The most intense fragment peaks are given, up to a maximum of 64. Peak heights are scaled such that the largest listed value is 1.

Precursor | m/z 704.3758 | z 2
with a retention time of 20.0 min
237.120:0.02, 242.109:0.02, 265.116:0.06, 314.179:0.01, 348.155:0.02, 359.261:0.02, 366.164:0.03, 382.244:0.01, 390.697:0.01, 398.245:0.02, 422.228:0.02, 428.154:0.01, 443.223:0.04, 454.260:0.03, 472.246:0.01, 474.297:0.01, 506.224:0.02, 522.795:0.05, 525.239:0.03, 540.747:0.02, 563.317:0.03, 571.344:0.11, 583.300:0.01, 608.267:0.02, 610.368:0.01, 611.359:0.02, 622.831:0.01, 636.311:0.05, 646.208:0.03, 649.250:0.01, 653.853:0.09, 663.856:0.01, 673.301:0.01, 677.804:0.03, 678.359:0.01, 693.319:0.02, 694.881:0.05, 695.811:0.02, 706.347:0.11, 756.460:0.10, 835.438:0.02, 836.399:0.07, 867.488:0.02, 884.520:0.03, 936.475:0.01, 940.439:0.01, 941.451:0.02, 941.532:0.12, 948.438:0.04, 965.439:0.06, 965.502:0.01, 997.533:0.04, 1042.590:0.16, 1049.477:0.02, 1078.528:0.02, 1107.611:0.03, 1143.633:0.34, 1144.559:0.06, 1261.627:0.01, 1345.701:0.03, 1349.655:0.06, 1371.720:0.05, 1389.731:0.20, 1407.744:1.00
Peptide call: TYTTGQGKPDLVK (99%)
Precursor mass error: -2.5 ppm
Matched intensity: 63%
Cleavages seen: 10 of 12
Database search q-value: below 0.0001
Order taken from the database: G7-K8, L11-V12
Annotation: 237.120 -> a2; 265.116 -> b2; 314.179 -> int QGK; 348.155 -> b3-H2O; 359.261 -> y3; 366.164 -> b3; 474.297 -> y4; 506.224 -> b5-H2O; 525.239 -> b10²⁺; 563.317 -> y11-H2O²⁺; 571.344 -> y5; 653.853 -> y12²⁺; 756.460 -> y7; 867.488 -> y8-NH3; 884.520 -> y8; 941.532 -> y9; 1042.590 -> y10; 1049.477 -> b10; 1143.633 -> y11; 1144.559 -> b11-H2O; 1261.627 -> b12; 1407.744 -> parent
Probably mixed in: ASGNLEEAESSSVK [z=2] - 443.223 -> b5; 836.399 -> y8; 965.439 -> y9; 1078.528 -> y10

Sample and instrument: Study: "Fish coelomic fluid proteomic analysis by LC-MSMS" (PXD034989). The enzyme used for digestion was trypsin. Analysis was carried out on timsTOF Pro.